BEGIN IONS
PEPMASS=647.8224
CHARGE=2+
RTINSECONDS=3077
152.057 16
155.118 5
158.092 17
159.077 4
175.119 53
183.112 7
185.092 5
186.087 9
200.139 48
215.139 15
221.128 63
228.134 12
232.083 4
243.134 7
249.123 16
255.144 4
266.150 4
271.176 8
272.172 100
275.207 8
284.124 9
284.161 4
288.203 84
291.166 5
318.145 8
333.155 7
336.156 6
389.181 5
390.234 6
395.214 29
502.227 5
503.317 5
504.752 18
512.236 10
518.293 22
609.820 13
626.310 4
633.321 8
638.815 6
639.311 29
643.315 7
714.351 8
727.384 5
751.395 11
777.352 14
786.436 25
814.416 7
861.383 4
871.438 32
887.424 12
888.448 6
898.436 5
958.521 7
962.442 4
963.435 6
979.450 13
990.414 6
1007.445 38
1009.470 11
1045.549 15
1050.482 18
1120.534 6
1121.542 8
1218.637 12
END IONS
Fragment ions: y1 = 175.119, y2 = 288.203, y4 = 518.293, y5 = 633.321, y6++ = 395.214, b2 = 228.134, b6 = 777.352, b6++ = 389.181, b8 = 1007.445, b9 = 1120.534, y1-NH3 = 158.092, y2-NH3 = 271.176, y7-NH3 = 887.424, y8-NH3 = 1050.482, b8-NH3 = 990.414, a2 = 200.139, a8 = 979.450, precursor-H2O++ = 638.815, precursor-NH3++ = 639.311, internal-EI-CO = 215.139, internal-EI = 243.134, internal-RDTE = 502.227, b9 isotope = 1121.542
Leading candidate: NLYDRDTEIR
Posterior probability: 0.99
Competing matches: none
Formula: C54H87N17O20
Theoretical neutral mass: 1293.6313 Da
Error: -0.8 ppm
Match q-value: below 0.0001
Protein match: MOSC domain protein (SPO3104, Q5LNU9)
Protein positions: 59-68
Looks chimeric with: TFSATPADIDKK, charge 2, m/z 647.34; its peaks: b2 = 249.123, y2 = 275.207, b3 = 336.156, y3 = 390.234, y4 = 503.317, y7 = 786.436, y9 = 958.521, y10 = 1045.549

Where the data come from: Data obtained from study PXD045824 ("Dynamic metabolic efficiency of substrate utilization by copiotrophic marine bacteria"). The study's record names Alteromonas macleodii and Ruegeria pomeroyi DSS-3. Recorded for this sample: strain: DSS-3; material: cells; medium: glucose + acetate. The enzyme used for digestion was trypsin. Which instrument? Orbitrap Fusion.